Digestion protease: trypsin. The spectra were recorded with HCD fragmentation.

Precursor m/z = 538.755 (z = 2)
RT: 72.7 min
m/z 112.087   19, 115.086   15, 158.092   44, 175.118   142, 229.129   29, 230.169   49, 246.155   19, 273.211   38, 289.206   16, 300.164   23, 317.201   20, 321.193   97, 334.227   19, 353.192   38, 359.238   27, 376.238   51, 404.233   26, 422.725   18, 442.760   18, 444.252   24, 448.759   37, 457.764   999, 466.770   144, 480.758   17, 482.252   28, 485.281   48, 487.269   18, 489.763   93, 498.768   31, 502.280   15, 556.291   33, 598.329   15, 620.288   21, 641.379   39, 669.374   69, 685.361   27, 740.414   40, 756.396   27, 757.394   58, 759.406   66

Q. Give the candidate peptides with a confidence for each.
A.
1. [TMT6plex]-SSM[Oxidation]S[Phospho]LAR | very likely
2. [TMT6plex]-SS[Phospho]M[Oxidation]SLAR | long shot

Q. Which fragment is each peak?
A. 175.118 (y1), 489.763 (precursor-H3PO4^2), 376.238 (a2), 230.169 (intact tag), 158.092 (y1-NH3), 229.129 (y2-NH3), 359.238 (y3), 404.233 (b2), 620.288 (b4-H3PO4), 317.201 (b1), 112.087 (imm. R-NH3), 246.155 (y2), 487.269 (b3-CH4SO), 289.206 (a1)

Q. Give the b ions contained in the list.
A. b1 and b2.

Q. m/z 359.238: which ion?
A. At m/z 359.238: y3, corresponding to the last 3 residues (LAR), charge 1+.

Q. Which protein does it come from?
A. Uncharacterized protein (CHLRE_14g618300v5, A0A2K3CXT5), residues 322 to 328.